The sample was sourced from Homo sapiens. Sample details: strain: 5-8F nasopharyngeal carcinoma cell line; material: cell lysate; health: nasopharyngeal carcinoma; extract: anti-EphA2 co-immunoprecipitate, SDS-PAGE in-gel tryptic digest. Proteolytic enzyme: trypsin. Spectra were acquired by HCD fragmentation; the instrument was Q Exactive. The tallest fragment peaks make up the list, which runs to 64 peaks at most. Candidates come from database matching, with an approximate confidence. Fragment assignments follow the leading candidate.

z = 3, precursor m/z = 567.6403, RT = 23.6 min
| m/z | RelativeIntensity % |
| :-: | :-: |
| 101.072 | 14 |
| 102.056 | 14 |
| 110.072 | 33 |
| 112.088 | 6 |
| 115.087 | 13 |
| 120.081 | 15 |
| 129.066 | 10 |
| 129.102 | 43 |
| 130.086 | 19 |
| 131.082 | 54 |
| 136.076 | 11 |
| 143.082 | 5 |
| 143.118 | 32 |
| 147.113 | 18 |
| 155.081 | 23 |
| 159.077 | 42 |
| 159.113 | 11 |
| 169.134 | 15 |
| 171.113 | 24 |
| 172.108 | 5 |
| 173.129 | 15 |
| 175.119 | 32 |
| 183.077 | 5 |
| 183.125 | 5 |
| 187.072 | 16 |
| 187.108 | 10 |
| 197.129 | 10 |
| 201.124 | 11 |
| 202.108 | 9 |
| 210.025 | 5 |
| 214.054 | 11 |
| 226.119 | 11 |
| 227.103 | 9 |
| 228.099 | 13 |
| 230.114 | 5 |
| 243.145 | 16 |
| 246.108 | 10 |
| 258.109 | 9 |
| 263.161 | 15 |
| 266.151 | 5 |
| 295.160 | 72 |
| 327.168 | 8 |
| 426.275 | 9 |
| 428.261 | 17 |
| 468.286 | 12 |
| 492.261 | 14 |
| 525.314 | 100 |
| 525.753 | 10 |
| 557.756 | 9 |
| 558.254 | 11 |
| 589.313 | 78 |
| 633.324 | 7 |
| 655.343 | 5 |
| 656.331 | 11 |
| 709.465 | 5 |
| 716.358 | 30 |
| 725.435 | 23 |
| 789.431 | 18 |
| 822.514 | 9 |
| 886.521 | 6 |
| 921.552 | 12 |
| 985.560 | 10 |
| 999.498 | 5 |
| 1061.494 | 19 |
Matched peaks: 102.056 is immonium E; 112.088 is immonium R-NH3; 131.082 is a2; 159.077 is b2; 175.119 is y1; 228.099 is b3-H2O; 246.108 is b3; 263.161 is y5-CH4SO++; 295.160 is y5++; 327.168 is b4-H2O; 428.261 is y4-CH4SO; 492.261 is y4; 525.314 is y5-CH4SO; 589.313 is y5; 716.358 is b7; 725.435 is y7-CH4SO; 789.431 is y7; 921.552 is y9-CH4SO; 985.560 is y9
Proposed peptide: SASVNKEPVSLPGIM[Oxidation]R
Certainty: 99%
Monoisotopic mass: 1699.8927 Da
Precursor error: +3.7 ppm
Bond coverage: 7 of 15
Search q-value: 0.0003
Protein: LIM domain only protein 7 (LMO7, Q8WWI1)
Location: 1491-1506
Precursor neutral mass: 1699.899 Da
Order taken from the database: S1-A2, V4-E7, P8-V9, S10-L11, G13-M15